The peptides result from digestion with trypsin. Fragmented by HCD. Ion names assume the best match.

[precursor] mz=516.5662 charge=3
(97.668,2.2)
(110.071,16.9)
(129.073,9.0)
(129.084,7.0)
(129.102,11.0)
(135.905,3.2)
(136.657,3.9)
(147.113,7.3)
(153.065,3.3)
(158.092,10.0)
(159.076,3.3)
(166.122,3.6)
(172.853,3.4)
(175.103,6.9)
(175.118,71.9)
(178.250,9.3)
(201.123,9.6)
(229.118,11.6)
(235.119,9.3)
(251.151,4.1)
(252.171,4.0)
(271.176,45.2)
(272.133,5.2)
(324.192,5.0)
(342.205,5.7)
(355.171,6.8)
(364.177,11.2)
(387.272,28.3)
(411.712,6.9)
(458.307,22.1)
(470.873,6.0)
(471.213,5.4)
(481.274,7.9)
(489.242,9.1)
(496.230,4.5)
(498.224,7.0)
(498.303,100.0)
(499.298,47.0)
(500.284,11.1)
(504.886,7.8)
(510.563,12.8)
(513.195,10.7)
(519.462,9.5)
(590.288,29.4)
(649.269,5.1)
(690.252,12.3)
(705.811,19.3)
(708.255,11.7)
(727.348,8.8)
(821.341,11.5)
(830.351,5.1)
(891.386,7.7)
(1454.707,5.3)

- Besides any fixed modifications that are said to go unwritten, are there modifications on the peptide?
  No modification to report.

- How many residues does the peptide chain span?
  A total of 13 residues.

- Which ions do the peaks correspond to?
  y1 at 175.118, y5 at 590.288, y12^2 at 705.811, imm H at 110.071, prec-H2O^3 at 510.563, b6-H2O at 690.252, b6 at 708.255, b7 at 821.341, y6^2 at 364.177, y1-NH3 at 158.092, b2 at 235.119, y4 at 489.242, y6 at 727.348, y7-H2O^2 at 411.712, y6-H2O^2 at 355.171

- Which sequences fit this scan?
  HPNDEDIHTANER
Match probability: 0.99